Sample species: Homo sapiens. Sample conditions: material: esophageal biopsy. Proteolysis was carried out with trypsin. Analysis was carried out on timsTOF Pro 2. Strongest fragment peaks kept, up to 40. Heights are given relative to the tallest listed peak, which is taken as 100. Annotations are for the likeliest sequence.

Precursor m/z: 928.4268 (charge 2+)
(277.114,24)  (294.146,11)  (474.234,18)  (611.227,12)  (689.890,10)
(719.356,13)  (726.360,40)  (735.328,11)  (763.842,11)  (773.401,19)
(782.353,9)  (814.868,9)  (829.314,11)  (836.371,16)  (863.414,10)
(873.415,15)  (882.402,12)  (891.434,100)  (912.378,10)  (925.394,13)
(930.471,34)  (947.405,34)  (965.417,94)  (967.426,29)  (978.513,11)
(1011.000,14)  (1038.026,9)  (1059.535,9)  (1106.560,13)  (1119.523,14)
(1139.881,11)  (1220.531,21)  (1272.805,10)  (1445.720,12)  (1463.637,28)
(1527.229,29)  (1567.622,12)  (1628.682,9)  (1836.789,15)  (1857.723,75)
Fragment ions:
277.114 → y2-17
294.146 → y2
719.356 → y6-18
873.415 → y8-18
891.434 → y8
947.405 → b10-18
965.417 → b10
1220.531 → b13
1463.637 → b15
Leading candidate: STGSTSSQTQPGTGWVQF
P(correct): 60%
Measured neutral mass: 1854.839 Da